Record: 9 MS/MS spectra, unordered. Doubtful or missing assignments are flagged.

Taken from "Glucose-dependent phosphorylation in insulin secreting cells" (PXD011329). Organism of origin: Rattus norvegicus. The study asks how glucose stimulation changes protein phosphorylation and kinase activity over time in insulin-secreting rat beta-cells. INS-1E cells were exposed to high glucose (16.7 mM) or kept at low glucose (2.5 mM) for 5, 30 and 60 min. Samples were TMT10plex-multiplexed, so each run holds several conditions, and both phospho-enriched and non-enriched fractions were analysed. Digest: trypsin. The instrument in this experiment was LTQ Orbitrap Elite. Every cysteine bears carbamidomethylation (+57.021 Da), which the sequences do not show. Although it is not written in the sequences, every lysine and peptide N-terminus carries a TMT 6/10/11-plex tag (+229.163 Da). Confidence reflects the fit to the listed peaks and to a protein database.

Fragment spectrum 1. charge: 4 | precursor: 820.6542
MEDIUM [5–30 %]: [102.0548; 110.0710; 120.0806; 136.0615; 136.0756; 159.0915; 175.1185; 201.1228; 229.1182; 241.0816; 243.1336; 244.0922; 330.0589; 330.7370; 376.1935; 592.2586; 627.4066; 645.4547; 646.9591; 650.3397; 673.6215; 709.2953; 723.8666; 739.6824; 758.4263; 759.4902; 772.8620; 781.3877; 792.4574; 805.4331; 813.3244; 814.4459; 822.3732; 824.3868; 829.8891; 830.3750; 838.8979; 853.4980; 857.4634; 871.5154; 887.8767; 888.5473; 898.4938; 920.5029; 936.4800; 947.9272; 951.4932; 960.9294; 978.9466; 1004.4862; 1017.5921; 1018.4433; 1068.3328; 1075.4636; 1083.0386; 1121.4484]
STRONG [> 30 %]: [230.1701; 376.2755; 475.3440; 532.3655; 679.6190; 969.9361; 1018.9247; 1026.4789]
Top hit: RTS(+79.97)FDDRLEDDDFDLIEENLGVK
Estimated confidence: 70%
Not ruled out: RT(+79.97)SFDDRLEDDDFDLIEENLGVK (prob. 30%)
Fragment ions for the leading candidate: [(102.05, "immonium E"), (120.08, "immonium F"), (201.12, "internal DL-CO"), (229.12, "internal DL"), (230.17, "intact tag"), (243.13, "internal LE"), (244.09, "internal EN"), (376.28, "y1"), (475.34, "y2"), (532.37, "y3"), (592.26, "b12³⁺"), (645.45, "y4"), (679.62, "b14³⁺"), (723.87, "b10-H3PO4²⁺"), (759.49, "y5"), (772.86, "b10²⁺"), (781.39, "b11-H3PO4²⁺"), (830.38, "b11²⁺"), (838.90, "b12-H3PO4²⁺"), (871.52, "y6-NH3"), (887.88, "b12²⁺"), (888.55, "y6"), (969.94, "b14-H3PO4²⁺"), (1017.59, "y7"), (1018.92, "b14²⁺"), (1026.48, "b15-H3PO4²⁺"), (1075.46, "b15²⁺"), (1083.04, "b16-H3PO4²⁺")]

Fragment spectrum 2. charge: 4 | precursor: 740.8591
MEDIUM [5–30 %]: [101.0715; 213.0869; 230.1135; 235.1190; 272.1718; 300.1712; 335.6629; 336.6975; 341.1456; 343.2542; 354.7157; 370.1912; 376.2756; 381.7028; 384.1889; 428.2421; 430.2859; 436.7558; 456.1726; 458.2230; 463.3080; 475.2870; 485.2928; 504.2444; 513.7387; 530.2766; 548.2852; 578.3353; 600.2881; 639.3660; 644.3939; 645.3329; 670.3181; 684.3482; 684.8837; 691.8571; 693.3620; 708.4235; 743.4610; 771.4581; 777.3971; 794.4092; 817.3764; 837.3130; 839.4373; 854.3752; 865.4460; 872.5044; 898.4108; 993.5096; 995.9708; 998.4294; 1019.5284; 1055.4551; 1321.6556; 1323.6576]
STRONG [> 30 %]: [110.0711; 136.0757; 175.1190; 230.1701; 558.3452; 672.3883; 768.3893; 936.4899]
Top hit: ISQNVTPDQDPAGGPHT(+79.97)PPPPGTAGSR
Estimated confidence: 99%
Theoretical neutral mass: 2959.4028 Da
Mass error: +1.5 ppm
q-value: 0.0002
Fragment ions: [(101.07, "immonium Q"), (110.07, "immonium H"), (175.12, "y1"), (213.09, "internal PD"), (230.11, "internal GTA"), (230.17, "intact tag"), (235.12, "internal PH"), (341.15, "internal PDQ"), (343.25, "b1"), (384.19, "internal PGTAG"), (430.29, "b2"), (456.17, "internal PDQD"), (558.35, "b3"), (644.39, "a4"), (645.33, "y7"), (672.39, "b4"), (684.35, "y15-H3PO4²⁺"), (743.46, "a5"), (768.39, "y17-H3PO4²⁺"), (771.46, "b5"), (817.38, "y17²⁺"), (839.44, "y9"), (872.50, "b6"), (936.49, "y10"), (995.97, "y21-H3PO4²⁺"), (1019.53, "y11-H3PO4")]

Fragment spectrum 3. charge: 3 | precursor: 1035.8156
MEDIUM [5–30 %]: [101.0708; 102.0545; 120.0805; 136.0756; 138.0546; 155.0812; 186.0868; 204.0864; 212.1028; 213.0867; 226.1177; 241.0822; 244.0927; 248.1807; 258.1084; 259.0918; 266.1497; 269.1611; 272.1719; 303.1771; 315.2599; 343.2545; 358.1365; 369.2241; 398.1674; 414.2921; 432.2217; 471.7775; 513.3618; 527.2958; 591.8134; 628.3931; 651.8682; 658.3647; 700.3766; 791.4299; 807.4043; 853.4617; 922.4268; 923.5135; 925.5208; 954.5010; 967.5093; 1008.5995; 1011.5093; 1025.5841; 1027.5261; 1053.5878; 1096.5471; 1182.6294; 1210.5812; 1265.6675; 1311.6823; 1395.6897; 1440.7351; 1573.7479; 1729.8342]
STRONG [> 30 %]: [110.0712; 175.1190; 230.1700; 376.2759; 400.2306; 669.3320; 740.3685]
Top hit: IAVDLS(+79.97)DQEEETAGQNENLAPGDQPR
Estimated confidence: 99%
Theoretical neutral mass: 3104.4138 Da
Mass error: +3.6 ppm
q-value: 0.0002
From protein: tRNA (guanine(26)-N(2))-dimethyltransferase (Trmt1, A0A140UHW6)
Taxon: Rattus norvegicus
Fragment ions: [(101.07, "immonium Q"), (102.05, "immonium E"), (175.12, "y1"), (226.12, "internal APG"), (230.17, "intact tag"), (272.17, "y2"), (315.26, "a1"), (343.25, "b1"), (358.14, "internal NEN"), (398.17, "internal PGDQ"), (400.23, "y3"), (414.29, "b2"), (513.36, "b3"), (628.39, "b4"), (669.33, "y6"), (740.37, "y7"), (925.52, "b7-H3PO4"), (1053.59, "b8-H3PO4"), (1096.55, "y10"), (1182.63, "b9-H3PO4"), (1210.58, "y11")]

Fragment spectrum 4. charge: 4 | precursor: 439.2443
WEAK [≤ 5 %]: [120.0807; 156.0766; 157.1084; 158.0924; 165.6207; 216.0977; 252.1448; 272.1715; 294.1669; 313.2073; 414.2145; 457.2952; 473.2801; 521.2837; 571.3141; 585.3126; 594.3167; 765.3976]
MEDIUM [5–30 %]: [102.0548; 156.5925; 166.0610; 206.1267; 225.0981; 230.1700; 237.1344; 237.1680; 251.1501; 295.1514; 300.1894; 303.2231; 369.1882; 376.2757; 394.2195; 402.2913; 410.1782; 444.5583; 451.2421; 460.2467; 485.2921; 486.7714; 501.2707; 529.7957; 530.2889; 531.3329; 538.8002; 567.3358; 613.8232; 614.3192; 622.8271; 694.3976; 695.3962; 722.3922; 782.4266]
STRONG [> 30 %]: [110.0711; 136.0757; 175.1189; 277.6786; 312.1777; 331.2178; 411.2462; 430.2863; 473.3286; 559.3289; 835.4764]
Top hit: TVEYLHSQGVVHR
Estimated confidence: 99%
Theoretical neutral mass: 1752.9474 Da
Mass error: +0.4 ppm
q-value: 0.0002
Fragment ions: [(102.05, "immonium E"), (110.07, "immonium H"), (136.08, "immonium Y"), (156.59, "y2²⁺"), (157.11, "y1-H2O"), (158.09, "y1-NH3"), (175.12, "y1"), (206.13, "y3²⁺"), (216.10, "internal SQ"), (225.10, "internal HS"), (230.17, "intact tag"), (237.13, "internal VH"), (251.15, "internal LH"), (294.17, "y2-H2O"), (295.15, "y2-NH3"), (303.22, "a1"), (312.18, "y2"), (331.22, "b1"), (394.22, "y3-NH3"), (402.29, "a2"), (410.18, "internal HSQG"), (411.25, "y3"), (414.21, "internal YLH"), (430.29, "b2"), (451.24, "y8-H2O²⁺"), (460.25, "y8²⁺"), (486.77, "b6²⁺"), (521.28, "b7-H2O²⁺"), (530.29, "b7²⁺"), (531.33, "a3"), (559.33, "b3"), (567.34, "y5"), (585.31, "b8-H2O²⁺"), (594.32, "b8²⁺"), (613.82, "b9-H2O²⁺"), (614.32, "b9-NH3²⁺"), (622.83, "b9²⁺"), (694.40, "a4"), (695.40, "y6"), (722.39, "b4"), (765.40, "y7-NH3"), (782.43, "y7"), (835.48, "b5")]

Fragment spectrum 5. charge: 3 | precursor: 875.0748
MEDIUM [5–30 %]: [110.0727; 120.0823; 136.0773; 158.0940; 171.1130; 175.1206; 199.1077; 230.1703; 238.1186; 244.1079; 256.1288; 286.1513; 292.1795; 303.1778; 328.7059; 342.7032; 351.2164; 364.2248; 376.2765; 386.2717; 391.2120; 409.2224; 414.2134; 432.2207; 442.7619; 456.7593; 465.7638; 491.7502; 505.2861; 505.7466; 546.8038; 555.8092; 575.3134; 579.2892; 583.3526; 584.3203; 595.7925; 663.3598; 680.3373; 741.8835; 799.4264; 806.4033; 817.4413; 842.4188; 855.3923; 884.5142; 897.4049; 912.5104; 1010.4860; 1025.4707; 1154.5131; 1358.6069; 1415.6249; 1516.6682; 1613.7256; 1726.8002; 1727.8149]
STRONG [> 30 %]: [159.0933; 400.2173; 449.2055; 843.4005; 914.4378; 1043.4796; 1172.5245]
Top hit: RQS(+79.97)TDLPTGWEEAYTFEGAR
Estimated confidence: 98%
Theoretical neutral mass: 2622.1955 Da
Mass error: +2.7 ppm
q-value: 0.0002
From protein: Pleckstrin homology domain containing A5 (Plekha5, E9PTG5)
Taxon: Rattus norvegicus
Fragment ions: [(120.08, "immonium F"), (136.08, "immonium Y"), (158.09, "y1-NH3"), (159.09, "immonium W"), (171.11, "internal PT-CO"), (175.12, "y1"), (199.11, "internal PT"), (230.17, "intact tag"), (238.12, "internal PTG-H2O"), (244.11, "internal GW"), (256.13, "internal PTG"), (286.15, "y3-NH3"), (292.18, "b3-H3PO4²⁺"), (303.18, "y3"), (342.70, "b4-H3PO4²⁺"), (386.27, "b1"), (400.22, "b5-H3PO4²⁺"), (414.21, "y4-H2O"), (432.22, "y4"), (449.21, "b5²⁺"), (456.76, "b6-H3PO4²⁺"), (505.29, "b7-H3PO4²⁺"), (505.75, "b6²⁺"), (555.81, "b8-H3PO4²⁺"), (579.29, "y5"), (583.35, "b3-H3PO4"), (584.32, "b9-H3PO4²⁺"), (595.79, "b8-H2O²⁺"), (680.34, "y6"), (741.88, "b11-H3PO4²⁺"), (799.43, "b5-H3PO4"), (806.40, "b12-H3PO4²⁺"), (842.42, "p-H3PO4³⁺"), (843.40, "y7"), (855.39, "b12²⁺"), (897.40, "b5"), (912.51, "b6-H3PO4"), (914.44, "y8"), (1010.49, "b6"), (1025.47, "y9-H2O"), (1043.48, "y9"), (1154.51, "y10-H2O"), (1172.52, "y10"), (1358.61, "y11"), (1415.62, "y12"), (1516.67, "y13"), (1613.73, "y14"), (1726.80, "y15"), (1727.81, "y15 13C")]

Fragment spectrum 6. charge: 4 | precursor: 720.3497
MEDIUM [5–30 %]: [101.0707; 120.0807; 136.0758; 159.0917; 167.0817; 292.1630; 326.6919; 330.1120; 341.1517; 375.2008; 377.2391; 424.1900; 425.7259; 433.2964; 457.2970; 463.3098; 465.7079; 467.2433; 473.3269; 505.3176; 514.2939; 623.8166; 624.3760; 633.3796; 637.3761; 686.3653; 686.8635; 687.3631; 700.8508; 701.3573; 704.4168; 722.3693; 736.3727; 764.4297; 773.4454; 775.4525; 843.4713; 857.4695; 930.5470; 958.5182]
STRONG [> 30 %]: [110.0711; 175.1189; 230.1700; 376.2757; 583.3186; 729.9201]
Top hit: FHS(+79.97)PSTTWS(+79.97)PNKDAAQEK
Estimated confidence: 90%
Theoretical neutral mass: 2877.3708 Da
Mass error: -0.4 ppm
From protein: SR-related CTD-associated factor 11 (Scaf11, A0A8I6GKB6)
Taxon: Rattus norvegicus
Fragment ions: [(101.07, "immonium Q"), (110.07, "immonium H"), (120.08, "immonium F"), (159.09, "immonium W"), (230.17, "intact tag"), (292.16, "b3-H3PO4²⁺"), (341.15, "b3²⁺"), (376.28, "y1"), (377.24, "b1"), (424.19, "b5-H2O²⁺"), (505.32, "y2"), (514.29, "b2"), (583.32, "b3-H3PO4"), (624.38, "y7²⁺"), (633.38, "y3"), (704.42, "y4"), (729.92, "y9²⁺"), (764.43, "y10-H3PO4²⁺"), (775.45, "y5"), (857.47, "y11-H3PO4²⁺"), (958.52, "y13-H3PO4²⁺")]

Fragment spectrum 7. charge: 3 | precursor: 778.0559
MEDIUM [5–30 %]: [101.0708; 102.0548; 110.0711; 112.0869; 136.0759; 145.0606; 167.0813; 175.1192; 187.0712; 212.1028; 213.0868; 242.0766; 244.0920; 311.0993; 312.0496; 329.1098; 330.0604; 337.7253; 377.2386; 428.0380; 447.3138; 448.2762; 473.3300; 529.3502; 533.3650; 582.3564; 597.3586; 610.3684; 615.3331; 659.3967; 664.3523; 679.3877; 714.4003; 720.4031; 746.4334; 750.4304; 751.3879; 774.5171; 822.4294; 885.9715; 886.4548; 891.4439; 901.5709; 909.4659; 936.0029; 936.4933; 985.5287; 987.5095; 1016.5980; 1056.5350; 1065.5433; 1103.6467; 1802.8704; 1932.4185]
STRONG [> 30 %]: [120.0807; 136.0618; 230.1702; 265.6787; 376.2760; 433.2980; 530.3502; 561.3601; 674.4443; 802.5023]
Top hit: FALLQVDSGSGS(+79.97)DSEPGK
Estimated confidence: 40%
Not ruled out: FALLQVDSGS(+79.97)GSDSEPGK (prob. 35%); FALLQVDS(+79.97)GSGSDSEPGK (prob. 15%)
Fragment ions for the leading candidate: [(101.07, "immonium Q"), (102.05, "immonium E"), (120.08, "immonium F"), (145.06, "internal SG"), (230.17, "intact tag"), (265.68, "y3²⁺"), (376.28, "y1"), (377.24, "b1"), (433.30, "y2"), (448.28, "b2"), (530.35, "y3"), (533.37, "a3"), (561.36, "b3"), (659.40, "y4"), (674.44, "b4"), (802.50, "b5"), (901.57, "b6"), (1016.60, "b7")]

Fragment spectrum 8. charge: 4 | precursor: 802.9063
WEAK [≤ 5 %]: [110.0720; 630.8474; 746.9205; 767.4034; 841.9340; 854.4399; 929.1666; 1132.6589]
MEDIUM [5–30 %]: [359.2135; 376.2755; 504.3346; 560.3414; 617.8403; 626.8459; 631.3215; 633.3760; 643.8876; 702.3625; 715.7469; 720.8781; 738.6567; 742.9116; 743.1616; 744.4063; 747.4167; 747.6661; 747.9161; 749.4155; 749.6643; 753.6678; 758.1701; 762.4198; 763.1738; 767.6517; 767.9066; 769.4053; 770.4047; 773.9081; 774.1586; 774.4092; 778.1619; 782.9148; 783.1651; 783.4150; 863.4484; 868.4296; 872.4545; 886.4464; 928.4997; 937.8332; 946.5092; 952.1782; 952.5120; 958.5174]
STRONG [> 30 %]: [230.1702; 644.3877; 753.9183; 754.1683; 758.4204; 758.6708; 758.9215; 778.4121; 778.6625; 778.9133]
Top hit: ENSAAPSPIRPHS(+79.97)TS(+79.97)PAKEEQK
Estimated confidence: 45%
Not ruled out: ENSAAPSPIRPHST(+79.97)S(+79.97)PAKEEQK (prob. 45%); ENSAAPS(+79.97)PIRPHSTS(+79.97)PAKEEQK (prob. 5%)
From protein: Paralemmin-1 (Palm, Q920Q0)
Taxon: Rattus norvegicus
Fragment ions for the leading candidate: [(110.07, "immonium H"), (230.17, "intact tag"), (359.21, "b1"), (376.28, "y1"), (504.33, "y2"), (560.34, "y5²⁺"), (617.84, "b10-H2O²⁺"), (626.85, "b10²⁺"), (631.32, "b4"), (633.38, "y3"), (644.39, "y7²⁺"), (702.36, "b5"), (744.41, "y4-H2O"), (762.42, "y4"), (769.41, "y9-H2O²⁺"), (778.41, "y9²⁺"), (778.91, "y9²⁺ 13C"), (868.43, "b7-H2O"), (886.45, "b7")]

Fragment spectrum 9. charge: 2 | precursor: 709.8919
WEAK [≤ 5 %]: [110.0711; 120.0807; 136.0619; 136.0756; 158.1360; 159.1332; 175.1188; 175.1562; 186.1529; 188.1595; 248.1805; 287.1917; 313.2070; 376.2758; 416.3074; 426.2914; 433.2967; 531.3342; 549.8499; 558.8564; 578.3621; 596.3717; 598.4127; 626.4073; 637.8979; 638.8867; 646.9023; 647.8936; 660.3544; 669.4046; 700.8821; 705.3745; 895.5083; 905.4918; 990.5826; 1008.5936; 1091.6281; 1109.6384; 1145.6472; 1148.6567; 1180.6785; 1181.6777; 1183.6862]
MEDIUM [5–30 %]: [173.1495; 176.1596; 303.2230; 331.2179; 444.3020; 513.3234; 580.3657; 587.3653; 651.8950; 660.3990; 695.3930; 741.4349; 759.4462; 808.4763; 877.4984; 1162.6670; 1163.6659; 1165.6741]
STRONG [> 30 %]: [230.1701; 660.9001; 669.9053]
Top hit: TLS(+79.97)IDKGF
Estimated confidence: 98%
Theoretical neutral mass: 1417.7624 Da
Mass error: +4.8 ppm
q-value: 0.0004
From protein: ATP-dependent 6-phosphofructokinase, liver type (Pfkl, P30835)
Taxon: Rattus norvegicus
Fragment ions: [(120.08, "immonium F"), (230.17, "intact tag"), (303.22, "a1"), (331.22, "b1"), (416.31, "a2"), (426.29, "b2-H2O"), (444.30, "b2"), (513.32, "b3-H3PO4"), (549.85, "b6-H3PO4²⁺"), (578.36, "b7-H3PO4²⁺"), (580.37, "y3"), (626.41, "b4-H3PO4"), (660.90, "p-H3PO4²⁺"), (695.39, "y4"), (700.88, "p-H2O²⁺"), (741.43, "b5-H3PO4"), (808.48, "y5"), (877.50, "y6-H3PO4"), (990.58, "y7-H3PO4")]